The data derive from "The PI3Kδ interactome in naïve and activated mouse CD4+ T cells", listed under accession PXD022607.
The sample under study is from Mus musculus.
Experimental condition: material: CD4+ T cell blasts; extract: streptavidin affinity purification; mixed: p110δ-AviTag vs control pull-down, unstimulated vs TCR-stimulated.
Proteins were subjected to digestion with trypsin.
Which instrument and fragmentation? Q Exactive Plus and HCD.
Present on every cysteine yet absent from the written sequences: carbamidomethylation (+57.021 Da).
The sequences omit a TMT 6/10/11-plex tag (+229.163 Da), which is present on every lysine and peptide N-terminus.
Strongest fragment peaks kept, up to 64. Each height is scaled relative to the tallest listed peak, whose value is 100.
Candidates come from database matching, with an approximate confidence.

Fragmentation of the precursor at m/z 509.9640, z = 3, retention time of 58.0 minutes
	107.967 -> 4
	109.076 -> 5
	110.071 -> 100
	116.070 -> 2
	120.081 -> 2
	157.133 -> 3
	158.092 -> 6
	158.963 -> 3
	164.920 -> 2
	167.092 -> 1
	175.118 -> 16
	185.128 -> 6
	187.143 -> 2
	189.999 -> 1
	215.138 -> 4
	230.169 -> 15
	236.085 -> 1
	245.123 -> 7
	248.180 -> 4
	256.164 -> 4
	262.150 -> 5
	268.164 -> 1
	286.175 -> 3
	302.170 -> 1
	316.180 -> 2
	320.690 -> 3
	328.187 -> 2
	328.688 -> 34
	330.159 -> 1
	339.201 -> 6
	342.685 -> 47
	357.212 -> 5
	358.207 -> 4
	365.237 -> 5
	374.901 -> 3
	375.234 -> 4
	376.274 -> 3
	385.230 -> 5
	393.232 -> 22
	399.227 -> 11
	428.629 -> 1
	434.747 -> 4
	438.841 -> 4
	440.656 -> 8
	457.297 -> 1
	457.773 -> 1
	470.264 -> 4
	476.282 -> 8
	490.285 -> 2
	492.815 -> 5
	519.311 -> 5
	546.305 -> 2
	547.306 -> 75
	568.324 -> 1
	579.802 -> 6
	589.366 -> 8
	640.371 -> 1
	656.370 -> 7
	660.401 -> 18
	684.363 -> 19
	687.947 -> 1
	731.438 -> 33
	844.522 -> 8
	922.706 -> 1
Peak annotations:
ion	m/z
y1 +R	175.118
y2 +S	262.150
y3 +L	375.234
y4 +T	476.282
y5 +I	589.366
y6 +A	660.401
y7 +A	731.438
y8 +L	844.522
y11^2+ +PGH	568.324
b1 +Y	393.232
b2 +P	490.285
b3 +G	547.306
b4 +H	684.363
b4^2+	342.685
b5^2+ +L	399.227
b6^2+ +A	434.747
b7^2+ +A	470.264
y1-NH3	158.092
y2-NH3	245.123
y3-NH3	358.207
a1	365.237
a3	519.311
a4	656.370
int. LA-CO	157.133
int. LA	185.128
int. IT-CO	187.143
int. IT	215.138
int. LAA	256.164
int. AIT-H2O	268.164
int. AIT	286.175
int. TLS	302.170
int. AAIT	357.212
imm(H)	110.071
cleaved tag	230.169
First choice: YPGHLAAITLSR
Match confidence: confident, 99%
PTMs: only the fixed ones
Monoisotopic mass: 1526.8772 Da
Precursor error: -4.6 ppm
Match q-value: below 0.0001
Species: Mus musculus
Observed mass: 1526.870 Da